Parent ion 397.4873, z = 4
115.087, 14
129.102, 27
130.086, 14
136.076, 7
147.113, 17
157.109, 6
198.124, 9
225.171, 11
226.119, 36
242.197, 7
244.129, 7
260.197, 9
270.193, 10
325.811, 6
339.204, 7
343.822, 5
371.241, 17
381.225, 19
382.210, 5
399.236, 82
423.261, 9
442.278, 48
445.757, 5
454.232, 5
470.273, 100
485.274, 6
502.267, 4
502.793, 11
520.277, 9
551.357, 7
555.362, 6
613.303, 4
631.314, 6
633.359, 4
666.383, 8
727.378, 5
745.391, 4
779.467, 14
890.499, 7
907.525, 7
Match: RIEAIPQIDKYLK
P(correct): 99%
Elemental formula: C73H123N19O20
Calculated monoisotopic mass: 1585.9192 Da
Explained intensity: 88%
Cleavages seen: 11 of 12
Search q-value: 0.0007
Species: Schistosoma japonicum
Residues whose order the peaks leave open: R1-I2
Annotation: y1-H2O (129.102) | y1-NH3 (130.086) | Imm-Y (136.076) | y1 (147.113) | internal-PQ-CO (198.124) | internal-PQ (226.119) | a2 (242.197) | internal-DK (244.129) | y2 (260.197) | b2 (270.193) | internal-IPQ (339.204) | a3 (371.241) | b3-H2O (381.225) | b3-NH3 (382.210) | b3 (399.236) | y3 (423.261) | a4 (442.278) | y7-NH3^2+ (445.757) | internal-PQID (454.232) | b4 (470.273) | internal-QIDK (485.274) | y8^2+ (502.793) | internal-IDKY (520.277) | y4 (551.357) | y5 (666.383) | internal-PQIDKY (745.391) | y6 (779.467) | y7-NH3 (890.499) | y7 (907.525)

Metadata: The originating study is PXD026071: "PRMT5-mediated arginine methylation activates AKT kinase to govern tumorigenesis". Source species: Homo sapiens. The sample: strain: HEK293T; material: cells; genotype: HA-AKT1 overexpression; time: 48 h post transfection; extract: HA immunoprecipitation, AKT1 gel band. Proteins were digested with trypsin. Peptides were fragmented with HCD and the spectra were recorded on Orbitrap Fusion Lumos.